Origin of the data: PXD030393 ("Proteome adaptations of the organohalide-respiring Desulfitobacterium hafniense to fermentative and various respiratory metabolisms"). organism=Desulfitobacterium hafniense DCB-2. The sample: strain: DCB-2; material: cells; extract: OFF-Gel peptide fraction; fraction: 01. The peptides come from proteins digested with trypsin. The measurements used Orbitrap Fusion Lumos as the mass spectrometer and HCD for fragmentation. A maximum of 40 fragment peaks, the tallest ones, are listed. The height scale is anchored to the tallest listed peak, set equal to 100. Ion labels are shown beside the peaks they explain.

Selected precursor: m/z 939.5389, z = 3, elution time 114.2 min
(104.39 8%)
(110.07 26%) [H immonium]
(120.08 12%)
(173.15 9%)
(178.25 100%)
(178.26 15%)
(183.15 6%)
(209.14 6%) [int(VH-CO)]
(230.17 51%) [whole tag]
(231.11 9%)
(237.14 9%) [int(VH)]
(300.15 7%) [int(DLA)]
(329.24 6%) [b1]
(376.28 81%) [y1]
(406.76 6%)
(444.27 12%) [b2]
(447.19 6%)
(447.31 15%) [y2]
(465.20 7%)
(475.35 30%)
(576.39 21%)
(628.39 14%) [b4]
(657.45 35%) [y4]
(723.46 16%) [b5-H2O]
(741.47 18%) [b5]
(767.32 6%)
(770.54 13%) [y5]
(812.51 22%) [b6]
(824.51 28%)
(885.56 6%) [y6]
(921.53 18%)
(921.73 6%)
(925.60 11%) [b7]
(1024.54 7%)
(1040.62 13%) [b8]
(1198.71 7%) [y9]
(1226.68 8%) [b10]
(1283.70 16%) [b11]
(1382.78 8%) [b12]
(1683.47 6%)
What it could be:
- (+229.16)-VDLALALDADGVHVGQQDLPLAK(+229.16) | very high
PTMs: a TMT 6/10/11-plex tag on the N-terminus and a TMT 6/10/11-plex tag on K23 | Backbone bonds with an ion: 16 of 22 | From protein: Thiamine-phosphate synthase (thiE, B8FUD4) | Residues whose order the peaks leave open: L3-A4, A9-D10, H13-V14, G15-Q17, P20-L21